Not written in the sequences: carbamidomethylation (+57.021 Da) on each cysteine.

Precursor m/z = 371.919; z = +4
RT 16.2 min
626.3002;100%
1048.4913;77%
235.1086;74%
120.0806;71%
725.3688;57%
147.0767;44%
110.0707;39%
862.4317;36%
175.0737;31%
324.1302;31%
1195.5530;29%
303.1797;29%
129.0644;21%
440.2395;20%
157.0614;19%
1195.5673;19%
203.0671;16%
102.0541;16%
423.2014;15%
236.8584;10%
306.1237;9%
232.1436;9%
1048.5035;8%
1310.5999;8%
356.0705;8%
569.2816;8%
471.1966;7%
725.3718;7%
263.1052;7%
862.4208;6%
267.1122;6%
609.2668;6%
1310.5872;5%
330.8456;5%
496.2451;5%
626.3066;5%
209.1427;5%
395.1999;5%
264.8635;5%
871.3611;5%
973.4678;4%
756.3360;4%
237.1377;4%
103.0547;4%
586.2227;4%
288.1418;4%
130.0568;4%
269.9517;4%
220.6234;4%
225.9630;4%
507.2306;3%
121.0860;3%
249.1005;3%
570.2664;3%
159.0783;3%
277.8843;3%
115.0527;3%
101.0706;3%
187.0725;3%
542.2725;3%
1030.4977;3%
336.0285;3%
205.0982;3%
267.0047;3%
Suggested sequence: SSDFGEHVGEHAGR, probability 99%
Chemical formula: C61H89N21O23
Theoretical neutral mass: 1483.6440 Da
Matched intensity: 81%
Cleavages seen: 11 of 13
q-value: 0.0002
Neutral mass: 1483.647 Da
Residues the ladder does not order: G13-R14
Peak labels: y6 at 626.30, y10 at 1048.49, int. DF-CO at 235.11, immonium F at 120.08, y7 at 725.37, a2 at 147.08, immonium H at 110.07, y8 at 862.43, b2 at 175.07, int. GEH at 324.13, y3 at 303.18, y4 at 440.24, b2-H2O at 157.06, y11 at 1195.57, int. SD at 203.07, immonium E at 102.05, y8-NH3^2+ at 423.20, int. GEH-H2O at 306.12, y2 at 232.14, y5 at 569.28, int. DF at 263.11, int. EH at 267.11, y6-NH3 at 609.27, y12 at 1310.59, y9^2+ at 496.25, int. HV-CO at 209.14, y9-H2O at 973.47, int. HV at 237.14, y8^3+ at 288.14, y4^2+ at 220.62, int. EH-H2O at 249.10, int. GE-CO at 159.08, int. GE at 187.07, y10-H2O at 1030.50, int. FG at 205.10

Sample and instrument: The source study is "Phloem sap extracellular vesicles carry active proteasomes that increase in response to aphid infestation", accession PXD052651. The specimen is from Cucumis melo var. momordica. Recorded for this sample: material: phloem sap extracellular vesicles. enzyme=trypsin. Spectra from TripleTOF 5600.